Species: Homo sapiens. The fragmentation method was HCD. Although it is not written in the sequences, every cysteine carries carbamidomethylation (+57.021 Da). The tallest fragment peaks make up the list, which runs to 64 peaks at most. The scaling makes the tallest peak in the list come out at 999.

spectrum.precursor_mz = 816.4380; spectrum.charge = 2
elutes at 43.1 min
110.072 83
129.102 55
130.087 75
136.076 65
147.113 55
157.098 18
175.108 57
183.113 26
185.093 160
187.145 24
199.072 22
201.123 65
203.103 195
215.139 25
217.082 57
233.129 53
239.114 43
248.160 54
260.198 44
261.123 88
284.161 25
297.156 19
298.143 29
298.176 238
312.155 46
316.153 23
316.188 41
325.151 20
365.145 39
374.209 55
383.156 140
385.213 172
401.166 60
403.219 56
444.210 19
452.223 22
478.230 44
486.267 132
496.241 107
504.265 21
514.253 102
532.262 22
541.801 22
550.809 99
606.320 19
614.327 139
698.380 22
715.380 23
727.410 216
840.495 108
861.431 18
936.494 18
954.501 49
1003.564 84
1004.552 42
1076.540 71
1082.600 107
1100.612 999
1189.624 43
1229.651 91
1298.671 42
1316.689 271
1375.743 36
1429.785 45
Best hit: TTISEPYIIQTHTK
Assignment confidence: very high, 99%
Other possibilities: none close
Modified residues: none; Chemical formula: C73H118N18O24; Monoisotopic mass: 1630.8566 Da; Cleavages seen: 11 of 13; Protein: Leucine-rich repeat-containing protein 4 (LRRC4, Q9HBW1); Protein positions: 632-645; Organism: Homo sapiens; Precursor neutral mass: 1630.861 Da; Residues the ladder does not order: T11-H12
Identified fragments: 110.072 immonium H, 129.102 y1-18, 130.087 y1-17, 136.076 immonium Y, 147.113 y1, 175.108 a2, 183.113 IS-18 internal, 185.093 b2-18, 187.145 TI-28 internal, 199.072 SE-18 internal, 201.123 IS internal, 203.103 b2, 215.139 TI internal, 217.082 SE internal, 233.129 PY-28 internal, 239.114 TH internal, 248.160 y2, 261.123 PY internal, 298.176 b3-18, 316.188 b3, 374.209 PYI internal, 403.219 b4, 486.267 y4, 504.265 a5, 514.253 b5-18, 532.262 b5, 541.801 y9-18^2+, 550.809 y9^2+, 606.320 y10-18^2+, 614.327 y5, 727.410 y6, 840.495 y7, 1003.564 y8, 1082.600 y9-18, 1100.612 y9, 1229.651 y10, 1298.671 y11-18, 1316.689 y11